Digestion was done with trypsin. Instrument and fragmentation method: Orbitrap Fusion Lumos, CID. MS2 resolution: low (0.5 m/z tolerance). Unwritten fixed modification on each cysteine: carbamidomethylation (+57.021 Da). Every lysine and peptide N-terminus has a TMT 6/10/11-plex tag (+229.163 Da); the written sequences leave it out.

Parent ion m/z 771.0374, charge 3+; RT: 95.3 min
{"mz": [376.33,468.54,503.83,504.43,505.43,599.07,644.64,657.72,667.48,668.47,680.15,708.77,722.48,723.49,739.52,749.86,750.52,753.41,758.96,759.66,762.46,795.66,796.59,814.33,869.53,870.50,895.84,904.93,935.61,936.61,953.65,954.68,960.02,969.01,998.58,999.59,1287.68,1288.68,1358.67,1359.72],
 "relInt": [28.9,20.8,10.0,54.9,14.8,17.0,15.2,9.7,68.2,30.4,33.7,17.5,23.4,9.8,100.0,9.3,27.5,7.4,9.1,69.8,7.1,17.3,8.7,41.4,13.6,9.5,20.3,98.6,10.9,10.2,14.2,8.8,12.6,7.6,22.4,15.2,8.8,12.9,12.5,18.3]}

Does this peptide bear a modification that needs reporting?
No reportable modification.

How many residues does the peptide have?
Residues: 15.

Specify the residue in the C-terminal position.
K (lysine).

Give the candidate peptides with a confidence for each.
DDYVFECEAGTQYQK (99%)

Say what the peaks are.
| m/z | ion |
|---|---|
| 376.33 | y1 |
| 503.83 | y7-H2O++ |
| 504.43 | y2 |
| 505.43 | y2 13C |
| 644.64 | b8++ |
| 657.72 | y9++ |
| 667.48 | y3 |
| 668.47 | y3 13C |
| 680.15 | b9++ |
| 708.77 | b10++ |
| 722.48 | b4 |
| 723.49 | b4 13C |
| 749.86 | b11-H2O++ |
| 758.96 | b11++ |
| 795.66 | y11++ or y4 |
| 869.53 | b5 |
| 870.50 | b5 13C |
| 935.61 | y6-H2O |
| 953.65 | y6 |
| 954.68 | y6 13C |
| 998.58 | b6 |
| 999.59 | b6 13C |
| 1287.68 | b8 |
| 1358.67 | b9 |